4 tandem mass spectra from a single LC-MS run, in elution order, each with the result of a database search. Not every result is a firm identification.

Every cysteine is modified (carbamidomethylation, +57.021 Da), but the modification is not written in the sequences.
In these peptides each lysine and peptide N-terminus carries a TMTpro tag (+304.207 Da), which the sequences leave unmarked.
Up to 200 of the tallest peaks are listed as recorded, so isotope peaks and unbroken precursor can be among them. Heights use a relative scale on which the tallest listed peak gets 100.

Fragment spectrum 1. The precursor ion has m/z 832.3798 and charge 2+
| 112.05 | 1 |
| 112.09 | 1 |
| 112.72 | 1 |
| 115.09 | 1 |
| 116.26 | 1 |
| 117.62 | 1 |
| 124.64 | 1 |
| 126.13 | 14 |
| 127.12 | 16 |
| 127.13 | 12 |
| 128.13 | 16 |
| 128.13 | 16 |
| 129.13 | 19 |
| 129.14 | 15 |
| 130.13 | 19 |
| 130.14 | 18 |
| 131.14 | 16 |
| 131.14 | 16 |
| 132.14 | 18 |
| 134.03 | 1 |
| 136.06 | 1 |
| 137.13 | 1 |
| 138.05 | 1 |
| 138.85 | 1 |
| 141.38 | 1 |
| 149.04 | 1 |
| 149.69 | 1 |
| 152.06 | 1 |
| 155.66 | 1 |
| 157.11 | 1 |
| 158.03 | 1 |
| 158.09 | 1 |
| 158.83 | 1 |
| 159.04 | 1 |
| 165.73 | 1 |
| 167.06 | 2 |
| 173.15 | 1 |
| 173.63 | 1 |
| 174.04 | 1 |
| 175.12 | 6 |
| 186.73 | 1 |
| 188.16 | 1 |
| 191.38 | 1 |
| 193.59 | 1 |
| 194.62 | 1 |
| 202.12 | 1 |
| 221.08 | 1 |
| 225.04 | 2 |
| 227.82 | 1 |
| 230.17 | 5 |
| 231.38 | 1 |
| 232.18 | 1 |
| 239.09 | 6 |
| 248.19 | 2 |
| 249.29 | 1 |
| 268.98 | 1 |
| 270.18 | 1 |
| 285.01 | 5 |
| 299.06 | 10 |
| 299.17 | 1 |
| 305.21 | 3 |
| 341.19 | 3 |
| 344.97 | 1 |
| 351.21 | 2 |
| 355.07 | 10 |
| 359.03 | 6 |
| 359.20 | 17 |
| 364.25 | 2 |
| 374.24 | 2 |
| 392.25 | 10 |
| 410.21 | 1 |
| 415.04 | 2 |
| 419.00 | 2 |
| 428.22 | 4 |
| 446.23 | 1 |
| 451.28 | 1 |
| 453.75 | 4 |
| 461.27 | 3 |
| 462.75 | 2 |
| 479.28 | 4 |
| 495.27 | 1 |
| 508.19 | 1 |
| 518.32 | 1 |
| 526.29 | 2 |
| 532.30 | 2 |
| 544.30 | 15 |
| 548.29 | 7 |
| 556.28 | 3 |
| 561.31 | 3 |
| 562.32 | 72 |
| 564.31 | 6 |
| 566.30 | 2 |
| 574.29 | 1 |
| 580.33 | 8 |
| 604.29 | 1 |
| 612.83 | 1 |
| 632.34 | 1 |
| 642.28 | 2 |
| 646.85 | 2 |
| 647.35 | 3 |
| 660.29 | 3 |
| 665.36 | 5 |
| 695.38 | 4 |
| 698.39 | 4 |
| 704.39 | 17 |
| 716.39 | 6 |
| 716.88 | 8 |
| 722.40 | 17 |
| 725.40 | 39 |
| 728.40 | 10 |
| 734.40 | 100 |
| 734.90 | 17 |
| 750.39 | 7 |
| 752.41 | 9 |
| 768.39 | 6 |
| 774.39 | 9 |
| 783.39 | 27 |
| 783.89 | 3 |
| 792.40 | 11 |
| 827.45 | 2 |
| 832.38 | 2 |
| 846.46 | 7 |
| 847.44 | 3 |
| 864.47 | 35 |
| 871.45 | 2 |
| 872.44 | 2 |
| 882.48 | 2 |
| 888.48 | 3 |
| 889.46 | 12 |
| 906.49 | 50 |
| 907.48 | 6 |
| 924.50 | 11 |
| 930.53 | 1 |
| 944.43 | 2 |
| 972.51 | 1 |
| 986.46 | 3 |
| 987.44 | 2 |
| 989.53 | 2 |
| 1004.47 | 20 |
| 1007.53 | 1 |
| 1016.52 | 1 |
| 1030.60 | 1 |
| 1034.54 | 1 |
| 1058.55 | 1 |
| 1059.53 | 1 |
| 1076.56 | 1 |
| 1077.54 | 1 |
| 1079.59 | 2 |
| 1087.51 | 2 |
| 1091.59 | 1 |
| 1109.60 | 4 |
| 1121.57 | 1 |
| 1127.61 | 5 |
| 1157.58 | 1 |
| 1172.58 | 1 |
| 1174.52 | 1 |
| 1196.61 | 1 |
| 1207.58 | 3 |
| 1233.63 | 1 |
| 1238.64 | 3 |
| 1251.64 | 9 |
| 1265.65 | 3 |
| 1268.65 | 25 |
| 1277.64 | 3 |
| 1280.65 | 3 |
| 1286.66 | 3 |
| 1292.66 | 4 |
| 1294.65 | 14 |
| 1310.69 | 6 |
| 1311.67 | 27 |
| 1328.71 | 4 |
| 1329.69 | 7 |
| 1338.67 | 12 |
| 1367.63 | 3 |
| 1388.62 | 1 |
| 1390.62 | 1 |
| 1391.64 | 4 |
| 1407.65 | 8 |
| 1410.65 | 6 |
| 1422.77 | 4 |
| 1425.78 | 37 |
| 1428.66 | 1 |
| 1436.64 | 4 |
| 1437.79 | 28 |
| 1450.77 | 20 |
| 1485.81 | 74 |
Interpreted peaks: 175.12 = y1 +R, 1004.47 = y8, 392.25 = b1 +S, 479.28 = b2 +S, 660.29 = b3 +T[+79.9663], 157.11 = y1-H2O, 158.09 = y1-NH3, 341.19 = y3-H3PO4, 428.22 = y4-H3PO4, 508.19 = y4-H2O, 556.28 = y5-H3PO4, 906.49 = y8-H3PO4, 986.46 = y8-H2O, 987.44 = y8-NH3, 453.75 = y8-H3PO4²⁺, 1087.51 = y9-H3PO4, 1174.52 = y10-H3PO4, 461.27 = b2-H2O, 562.32 = b3-H3PO4, 642.28 = b3-H2O, 1127.61 = b8-H3PO4, 1207.58 = b8-H2O, 564.31 = b8-H3PO4²⁺, 604.29 = b8-H2O²⁺, 612.83 = b9-H3PO4²⁺, 364.25 = a1, 451.28 = a2, 783.39 = parent-H3PO4²⁺, 832.38 = parent²⁺, 351.21 = int(PPR), 566.30 = int(PPRQS), 112.09 = imm(R-NH3), 305.21 = tag ion, 126.13 = reporter, 127.12 = reporter, 127.13 = reporter, 128.13 = reporter, 128.13 = reporter, 129.13 = reporter, 129.14 = reporter, 130.13 = reporter, 130.14 = reporter, 131.14 = reporter, 131.14 = reporter, 132.14 = reporter, 783.89 = parent-H3PO4²⁺ iso1
Match: SST[+79.9663]PPRQSPS[+79.9663]R - 55%; else SST[+79.9663]PPRQS[+79.9663]PSR - 45%
Localization is not certain.
Taxon: Mus musculus

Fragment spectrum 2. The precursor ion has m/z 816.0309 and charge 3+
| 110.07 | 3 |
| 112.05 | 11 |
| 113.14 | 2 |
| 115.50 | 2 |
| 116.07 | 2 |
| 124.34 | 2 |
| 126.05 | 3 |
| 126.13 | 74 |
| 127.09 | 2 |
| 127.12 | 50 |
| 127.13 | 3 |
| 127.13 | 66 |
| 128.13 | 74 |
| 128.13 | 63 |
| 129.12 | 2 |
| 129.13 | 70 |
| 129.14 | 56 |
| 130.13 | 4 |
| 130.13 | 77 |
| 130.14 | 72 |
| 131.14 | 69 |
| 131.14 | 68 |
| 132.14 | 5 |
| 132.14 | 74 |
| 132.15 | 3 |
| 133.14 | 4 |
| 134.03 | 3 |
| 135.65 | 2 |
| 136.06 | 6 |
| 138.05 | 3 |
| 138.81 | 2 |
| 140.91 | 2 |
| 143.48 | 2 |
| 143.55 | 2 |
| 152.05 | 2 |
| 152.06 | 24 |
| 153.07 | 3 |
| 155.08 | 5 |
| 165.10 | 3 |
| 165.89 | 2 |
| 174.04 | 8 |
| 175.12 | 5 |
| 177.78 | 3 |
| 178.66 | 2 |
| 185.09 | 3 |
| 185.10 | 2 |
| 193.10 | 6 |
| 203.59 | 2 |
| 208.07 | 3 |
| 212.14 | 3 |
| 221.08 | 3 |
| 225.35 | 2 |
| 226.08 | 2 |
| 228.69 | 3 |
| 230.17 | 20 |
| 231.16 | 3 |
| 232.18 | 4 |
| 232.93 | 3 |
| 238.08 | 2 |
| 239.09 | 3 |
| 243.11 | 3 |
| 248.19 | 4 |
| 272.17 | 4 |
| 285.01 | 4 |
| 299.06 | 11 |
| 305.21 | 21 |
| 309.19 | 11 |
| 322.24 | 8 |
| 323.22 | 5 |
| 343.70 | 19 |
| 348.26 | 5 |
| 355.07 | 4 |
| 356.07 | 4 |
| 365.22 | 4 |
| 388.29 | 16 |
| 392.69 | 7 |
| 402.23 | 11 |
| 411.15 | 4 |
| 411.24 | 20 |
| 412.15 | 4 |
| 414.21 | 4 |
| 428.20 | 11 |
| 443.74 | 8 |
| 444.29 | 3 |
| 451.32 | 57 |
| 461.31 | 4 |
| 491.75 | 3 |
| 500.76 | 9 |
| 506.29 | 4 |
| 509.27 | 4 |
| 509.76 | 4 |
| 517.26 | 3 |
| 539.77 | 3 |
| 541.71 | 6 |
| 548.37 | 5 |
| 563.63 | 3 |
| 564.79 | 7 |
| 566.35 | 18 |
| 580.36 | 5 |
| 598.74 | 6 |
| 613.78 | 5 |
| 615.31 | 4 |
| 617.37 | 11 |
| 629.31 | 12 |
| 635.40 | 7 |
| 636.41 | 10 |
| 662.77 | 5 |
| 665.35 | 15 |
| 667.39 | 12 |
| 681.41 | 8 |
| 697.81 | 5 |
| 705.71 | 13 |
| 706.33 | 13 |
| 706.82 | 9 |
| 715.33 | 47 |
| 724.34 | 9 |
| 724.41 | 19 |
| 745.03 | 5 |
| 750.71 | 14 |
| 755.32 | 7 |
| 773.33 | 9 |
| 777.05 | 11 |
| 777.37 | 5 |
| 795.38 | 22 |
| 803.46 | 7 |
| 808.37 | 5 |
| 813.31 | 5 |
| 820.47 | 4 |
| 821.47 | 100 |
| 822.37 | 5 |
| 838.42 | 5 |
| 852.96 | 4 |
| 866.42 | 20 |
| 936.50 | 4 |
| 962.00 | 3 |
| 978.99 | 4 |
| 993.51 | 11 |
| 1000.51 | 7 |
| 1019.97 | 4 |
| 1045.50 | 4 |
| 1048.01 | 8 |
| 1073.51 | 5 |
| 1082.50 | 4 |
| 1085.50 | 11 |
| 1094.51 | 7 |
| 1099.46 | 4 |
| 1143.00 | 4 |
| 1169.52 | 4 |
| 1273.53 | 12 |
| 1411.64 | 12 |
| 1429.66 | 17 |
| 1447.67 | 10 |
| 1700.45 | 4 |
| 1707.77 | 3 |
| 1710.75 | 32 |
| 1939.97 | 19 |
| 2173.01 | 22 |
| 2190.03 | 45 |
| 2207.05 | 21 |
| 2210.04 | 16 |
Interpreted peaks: 451.32 = y1 +K, 566.35 = y2 +D, 667.39 = y3 +T, 724.41 = y4 +G, 821.47 = y5 +P, 411.24 = y5²⁺, 936.50 = y6 +D, 993.51 = y7 +G, 461.31 = b1 +R, 231.16 = b1²⁺, 541.71 = b6²⁺, 598.74 = b7²⁺ +N, 662.77 = b8²⁺ +Q, 813.31 = b11²⁺ +EGD, 803.46 = y5-H2O, 402.23 = y5-H2O²⁺, 617.37 = b3-H3PO4, 309.19 = b3-H3PO4²⁺, 392.69 = b4-H3PO4²⁺, 428.20 = b5-H3PO4²⁺, 613.78 = b8-H3PO4²⁺, 305.21 = tag ion, 126.13 = reporter, 127.12 = reporter, 127.13 = reporter, 127.13 = reporter, 128.13 = reporter, 128.13 = reporter, 129.13 = reporter, 129.14 = reporter, 130.13 = reporter, 130.13 = reporter, 130.14 = reporter, 131.14 = reporter, 131.14 = reporter, 132.14 = reporter, 132.14 = reporter, 132.15 = reporter, 133.14 = reporter
Match: RSS[+79.9663]S[+79.9663]AENQEGDPGTDK - 60%; else RS[+79.9663]SS[+79.9663]AENQEGDPGTDK - 40%
Localization is not certain.
Taxon: Mus musculus

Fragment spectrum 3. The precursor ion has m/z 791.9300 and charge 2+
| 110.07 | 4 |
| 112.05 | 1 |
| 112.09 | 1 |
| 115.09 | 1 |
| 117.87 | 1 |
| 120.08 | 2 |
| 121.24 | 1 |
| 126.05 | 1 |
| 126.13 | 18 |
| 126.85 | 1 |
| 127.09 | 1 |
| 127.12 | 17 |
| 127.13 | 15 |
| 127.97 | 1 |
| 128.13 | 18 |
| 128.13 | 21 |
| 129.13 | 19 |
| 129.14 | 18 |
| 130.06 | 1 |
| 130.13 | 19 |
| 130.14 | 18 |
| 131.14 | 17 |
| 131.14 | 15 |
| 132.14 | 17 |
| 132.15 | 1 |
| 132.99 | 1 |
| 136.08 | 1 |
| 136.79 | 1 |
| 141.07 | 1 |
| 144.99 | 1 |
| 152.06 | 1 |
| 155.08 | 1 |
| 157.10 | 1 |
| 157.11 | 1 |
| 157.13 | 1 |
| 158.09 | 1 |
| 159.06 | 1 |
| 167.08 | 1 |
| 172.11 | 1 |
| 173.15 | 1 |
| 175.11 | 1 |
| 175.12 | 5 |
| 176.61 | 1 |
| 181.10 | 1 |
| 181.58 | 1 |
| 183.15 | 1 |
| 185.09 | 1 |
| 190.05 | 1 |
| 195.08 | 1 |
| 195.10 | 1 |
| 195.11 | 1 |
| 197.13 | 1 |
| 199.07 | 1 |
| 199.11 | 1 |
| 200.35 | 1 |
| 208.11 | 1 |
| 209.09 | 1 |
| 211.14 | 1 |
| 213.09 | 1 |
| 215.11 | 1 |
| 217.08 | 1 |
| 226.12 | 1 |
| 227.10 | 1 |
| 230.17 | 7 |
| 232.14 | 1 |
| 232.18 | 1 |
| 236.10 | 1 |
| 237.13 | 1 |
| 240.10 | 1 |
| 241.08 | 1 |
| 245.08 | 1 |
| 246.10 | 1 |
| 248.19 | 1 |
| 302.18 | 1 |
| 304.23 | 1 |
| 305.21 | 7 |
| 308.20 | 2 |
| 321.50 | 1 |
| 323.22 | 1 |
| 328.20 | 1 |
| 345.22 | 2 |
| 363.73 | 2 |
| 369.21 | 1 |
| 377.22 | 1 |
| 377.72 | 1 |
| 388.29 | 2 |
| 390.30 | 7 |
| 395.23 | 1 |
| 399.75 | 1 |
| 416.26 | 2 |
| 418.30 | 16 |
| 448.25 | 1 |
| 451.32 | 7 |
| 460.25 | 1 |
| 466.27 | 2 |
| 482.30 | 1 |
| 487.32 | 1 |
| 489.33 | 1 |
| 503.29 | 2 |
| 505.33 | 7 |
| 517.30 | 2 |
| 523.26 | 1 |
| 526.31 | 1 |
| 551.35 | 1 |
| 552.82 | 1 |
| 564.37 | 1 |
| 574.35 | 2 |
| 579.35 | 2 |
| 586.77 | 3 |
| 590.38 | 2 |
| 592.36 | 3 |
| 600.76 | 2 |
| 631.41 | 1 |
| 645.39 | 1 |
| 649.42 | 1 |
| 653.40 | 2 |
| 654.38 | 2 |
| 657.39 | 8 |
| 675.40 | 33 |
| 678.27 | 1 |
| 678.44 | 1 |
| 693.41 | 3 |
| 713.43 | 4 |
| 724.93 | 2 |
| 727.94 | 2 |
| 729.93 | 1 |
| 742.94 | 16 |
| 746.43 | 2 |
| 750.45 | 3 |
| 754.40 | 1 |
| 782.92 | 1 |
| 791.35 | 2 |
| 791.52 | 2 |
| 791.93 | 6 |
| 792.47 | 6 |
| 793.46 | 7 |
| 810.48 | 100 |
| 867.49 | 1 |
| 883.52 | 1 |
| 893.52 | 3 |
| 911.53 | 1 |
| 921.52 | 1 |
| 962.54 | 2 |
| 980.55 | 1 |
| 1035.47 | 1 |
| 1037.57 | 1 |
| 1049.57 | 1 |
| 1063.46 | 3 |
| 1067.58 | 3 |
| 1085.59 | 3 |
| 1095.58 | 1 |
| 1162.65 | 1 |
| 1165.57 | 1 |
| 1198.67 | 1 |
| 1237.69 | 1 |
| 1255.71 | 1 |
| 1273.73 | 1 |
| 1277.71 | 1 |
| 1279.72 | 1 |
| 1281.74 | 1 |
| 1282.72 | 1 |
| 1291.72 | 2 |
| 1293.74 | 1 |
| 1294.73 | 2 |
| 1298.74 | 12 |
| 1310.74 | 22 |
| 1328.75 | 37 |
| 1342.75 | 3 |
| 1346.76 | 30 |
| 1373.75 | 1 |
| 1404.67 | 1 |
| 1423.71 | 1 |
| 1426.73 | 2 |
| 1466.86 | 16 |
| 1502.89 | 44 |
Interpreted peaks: 175.12 = y1 +R, 232.14 = y2 +G, 345.22 = y3 +L, 416.26 = y4 +A, 503.29 = y5 +S, 713.43 = y7 +PL, 810.48 = y8 +P, 1165.57 = y11 +SST[+79.9663], 418.30 = b1 +L, 505.33 = b2 +S, 592.36 = b3 +S, 157.11 = y1-H2O, 158.09 = y1-NH3, 215.11 = y2-NH3, 328.20 = y3-NH3, 893.52 = y9-H3PO4, 980.55 = y10-H3PO4, 1067.58 = y11-H3PO4, 487.32 = b2-H2O, 574.35 = b3-H2O, 675.40 = b4-H3PO4, 390.30 = a1, 564.37 = a3, 742.94 = parent-H3PO4²⁺, 782.92 = parent-H2O²⁺, 791.93 = parent²⁺, 183.15 = int(PL-CO), 195.11 = int(PP), 211.14 = int(PL), 308.20 = int(PPL), 369.21 = int(PLSA), 395.23 = int(PPLS), 466.27 = int(PPLSA), 482.30 = int(PLSAL), 579.35 = int(PPLSAL), 112.09 = imm(R-NH3), 305.21 = tag ion, 126.13 = reporter, 127.12 = reporter, 127.13 = reporter, 128.13 = reporter, 128.13 = reporter, 129.13 = reporter, 129.14 = reporter, 130.13 = reporter, 130.14 = reporter, 131.14 = reporter, 131.14 = reporter, 132.14 = reporter, 132.15 = reporter
Match: LSST[+79.9663]PPLSALGR - 98%
Error: +0.1 ppm
Taxon: Mus musculus

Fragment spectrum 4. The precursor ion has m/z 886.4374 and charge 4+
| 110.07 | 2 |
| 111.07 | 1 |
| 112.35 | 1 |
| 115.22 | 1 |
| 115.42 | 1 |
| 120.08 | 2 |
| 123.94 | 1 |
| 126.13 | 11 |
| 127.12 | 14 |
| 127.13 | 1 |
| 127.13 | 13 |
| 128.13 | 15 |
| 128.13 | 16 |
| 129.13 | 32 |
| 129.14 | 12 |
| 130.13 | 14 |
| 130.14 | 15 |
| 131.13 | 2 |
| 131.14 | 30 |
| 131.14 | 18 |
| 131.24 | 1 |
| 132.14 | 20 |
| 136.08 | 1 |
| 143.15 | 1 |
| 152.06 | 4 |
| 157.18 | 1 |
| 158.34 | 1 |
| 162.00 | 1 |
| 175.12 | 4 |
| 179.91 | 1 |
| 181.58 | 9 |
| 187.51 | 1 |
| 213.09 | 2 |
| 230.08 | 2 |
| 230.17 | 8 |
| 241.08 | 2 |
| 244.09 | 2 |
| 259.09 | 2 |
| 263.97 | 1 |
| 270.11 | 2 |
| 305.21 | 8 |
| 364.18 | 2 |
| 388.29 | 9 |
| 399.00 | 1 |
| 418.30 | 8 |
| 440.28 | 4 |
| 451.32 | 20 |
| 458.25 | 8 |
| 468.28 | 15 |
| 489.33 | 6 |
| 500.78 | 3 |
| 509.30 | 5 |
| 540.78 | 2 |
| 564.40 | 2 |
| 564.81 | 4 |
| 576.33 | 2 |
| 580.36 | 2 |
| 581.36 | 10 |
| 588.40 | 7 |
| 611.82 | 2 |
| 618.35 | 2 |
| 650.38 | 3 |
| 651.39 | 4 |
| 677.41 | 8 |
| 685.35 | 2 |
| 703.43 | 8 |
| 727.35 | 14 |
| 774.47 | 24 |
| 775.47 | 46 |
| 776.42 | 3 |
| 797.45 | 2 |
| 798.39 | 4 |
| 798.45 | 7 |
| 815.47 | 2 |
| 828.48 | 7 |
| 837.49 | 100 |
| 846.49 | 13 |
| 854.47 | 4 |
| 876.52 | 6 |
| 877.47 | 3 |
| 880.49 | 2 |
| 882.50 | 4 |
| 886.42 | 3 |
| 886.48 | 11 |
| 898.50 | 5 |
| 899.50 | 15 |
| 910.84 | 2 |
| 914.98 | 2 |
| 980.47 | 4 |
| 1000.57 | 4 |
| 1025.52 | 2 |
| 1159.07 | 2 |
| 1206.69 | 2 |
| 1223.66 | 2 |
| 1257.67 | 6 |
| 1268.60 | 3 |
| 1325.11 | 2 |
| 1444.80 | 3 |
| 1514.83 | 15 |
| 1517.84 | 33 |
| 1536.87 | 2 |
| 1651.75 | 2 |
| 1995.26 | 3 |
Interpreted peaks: 175.12 = y1 +R, 458.25 = y3 +WP, 727.35 = y6 +PGD, 364.18 = y6²⁺, 798.39 = y7 +A, 1025.52 = y9 +NL, 1268.60 = y11 +NE, 914.98 = y14²⁺ +AGK, 1159.07 = y18²⁺, 418.30 = b1 +I, 489.33 = b2 +A, 588.40 = b3 +V, 703.43 = b4 +D, 1000.57 = b7-H3PO4, 1257.67 = b9-H3PO4, 305.21 = tag ion, 126.13 = reporter, 127.12 = reporter, 127.13 = reporter, 127.13 = reporter, 128.13 = reporter, 128.13 = reporter, 129.13 = reporter, 129.14 = reporter, 130.13 = reporter, 130.14 = reporter, 131.13 = reporter, 131.14 = reporter, 131.14 = reporter, 132.14 = reporter
Match: IAVDLS[+79.9663]DQEEETAGKNENLAPGDWPR - 99%
Error: -0.5 ppm
Taxon: Mus musculus

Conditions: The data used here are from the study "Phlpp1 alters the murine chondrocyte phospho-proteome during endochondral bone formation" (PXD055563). The sample derives from Mus musculus. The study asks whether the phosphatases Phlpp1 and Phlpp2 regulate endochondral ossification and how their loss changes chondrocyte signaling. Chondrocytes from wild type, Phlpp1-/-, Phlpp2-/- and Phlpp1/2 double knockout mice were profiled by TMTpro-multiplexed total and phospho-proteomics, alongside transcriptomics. Conditions of this sample: material: chondrocytes; extract: phosphopeptide enriched (Fe-NTA); fraction: 04. Peptides were produced with trypsin as the protease. Instrument: Orbitrap Fusion Lumos.